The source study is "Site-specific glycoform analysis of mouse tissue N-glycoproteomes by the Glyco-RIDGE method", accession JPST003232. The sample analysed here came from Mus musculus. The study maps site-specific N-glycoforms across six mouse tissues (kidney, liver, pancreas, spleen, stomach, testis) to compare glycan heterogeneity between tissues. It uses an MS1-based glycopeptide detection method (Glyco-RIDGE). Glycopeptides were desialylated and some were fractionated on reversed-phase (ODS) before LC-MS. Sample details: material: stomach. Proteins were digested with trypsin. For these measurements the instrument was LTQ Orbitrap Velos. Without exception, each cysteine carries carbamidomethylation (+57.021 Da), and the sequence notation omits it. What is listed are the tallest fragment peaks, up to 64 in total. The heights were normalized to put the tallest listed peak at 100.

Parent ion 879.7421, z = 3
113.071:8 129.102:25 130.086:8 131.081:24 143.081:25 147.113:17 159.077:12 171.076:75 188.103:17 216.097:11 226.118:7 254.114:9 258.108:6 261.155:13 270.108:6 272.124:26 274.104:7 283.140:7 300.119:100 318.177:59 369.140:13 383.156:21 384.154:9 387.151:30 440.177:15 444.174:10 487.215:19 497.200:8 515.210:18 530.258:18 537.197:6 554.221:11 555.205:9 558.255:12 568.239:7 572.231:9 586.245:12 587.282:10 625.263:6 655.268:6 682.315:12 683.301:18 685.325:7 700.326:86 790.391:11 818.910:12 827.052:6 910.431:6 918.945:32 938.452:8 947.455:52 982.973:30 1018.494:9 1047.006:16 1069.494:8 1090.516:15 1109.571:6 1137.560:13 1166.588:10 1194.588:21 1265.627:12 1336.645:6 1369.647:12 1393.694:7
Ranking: {"GTP[Oxidation]GESGAAGP[Oxidation]SGPIGSRGPSGAP[Oxidation]GPDGNK": "70%"}
Labelled peaks:
m/z 300.119: internal P[Oxidation]GE
m/z 700.326: y7
m/z 171.076: internal P[Oxidation]G
m/z 318.177: y3
m/z 947.455: y21^2+
m/z 918.945: y20^2+
m/z 387.151: internal P[Oxidation]GES
m/z 982.973: y22^2+
m/z 272.124: b3
m/z 129.102: y1-H2O
m/z 143.081: internal AA
m/z 131.081: y2^2+
m/z 383.156: internal P[Oxidation]GPD
m/z 515.210: internal P[Oxidation]GESGA
m/z 683.301: y7-NH3
m/z 530.258: y5
m/z 147.113: y1
m/z 1047.006: y24^2+
m/z 440.177: b5-H2O
m/z 1090.516: y25^2+
m/z 261.155: y2
m/z 682.315: y7-H2O
m/z 1369.647: y15
m/z 159.077: b2
m/z 818.910: y18^2+
m/z 216.097: internal SGA
m/z 790.391: y17^2+
m/z 554.221: internal P[Oxidation]GPDGN
m/z 444.174: internal P[Oxidation]GESG
m/z 587.282: y6
m/z 384.154: internal PDGN
m/z 254.114: b3-H2O
m/z 1018.494: y23^2+
m/z 1069.494: y12
m/z 130.086: y1-NH3
m/z 938.452: y21-H2O^2+
m/z 685.325: y15^2+
m/z 274.104: internal GES
m/z 910.431: y20-NH3^2+
m/z 258.108: internal GP[Oxidation]S
m/z 827.052: y28^3+
m/z 270.108: internal GPD
m/z 655.268: b8-H2O